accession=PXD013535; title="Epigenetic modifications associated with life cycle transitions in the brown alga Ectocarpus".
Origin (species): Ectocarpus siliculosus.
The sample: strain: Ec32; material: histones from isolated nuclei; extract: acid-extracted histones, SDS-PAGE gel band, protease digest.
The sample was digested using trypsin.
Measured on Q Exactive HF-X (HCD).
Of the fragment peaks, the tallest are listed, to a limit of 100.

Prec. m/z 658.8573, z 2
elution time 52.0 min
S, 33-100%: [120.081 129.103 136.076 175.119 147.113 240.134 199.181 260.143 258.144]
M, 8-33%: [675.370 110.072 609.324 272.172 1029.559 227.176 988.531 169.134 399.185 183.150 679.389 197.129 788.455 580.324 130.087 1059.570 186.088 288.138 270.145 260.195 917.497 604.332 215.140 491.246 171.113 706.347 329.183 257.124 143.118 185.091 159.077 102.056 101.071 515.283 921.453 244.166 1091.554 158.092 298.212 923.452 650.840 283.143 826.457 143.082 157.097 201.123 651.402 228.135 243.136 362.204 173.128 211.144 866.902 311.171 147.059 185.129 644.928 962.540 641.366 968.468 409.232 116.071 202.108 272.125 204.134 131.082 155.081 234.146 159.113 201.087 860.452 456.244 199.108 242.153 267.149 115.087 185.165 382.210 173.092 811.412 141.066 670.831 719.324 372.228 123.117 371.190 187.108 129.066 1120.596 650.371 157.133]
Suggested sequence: ASVAAELALEQSK
Match confidence: confident
PTMs: none
Chemical formula: C56H97N15O21
Calculated monoisotopic mass: 1315.6983 Da
Precursor error: +1.3 ppm
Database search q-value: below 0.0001
Observed mass: 1315.700 Da
Fragment matches:
147.11,y1
234.15,y2
362.20,y3
491.25,y4
604.33,y5
675.37,y6
788.46,y7
917.50,y8
988.53,y9
1059.57,y10
159.08,b2
258.14,b3
329.18,b4
129.10,y1-H2O
130.09,y1-NH3
141.07,b2-H2O
240.13,b3-H2O
311.17,b4-H2O
382.21,b5-H2O
131.08,a2
272.13,AAE internal
298.21,LAL internal
371.19,LEQ internal
101.07,immonium Q
102.06,immonium E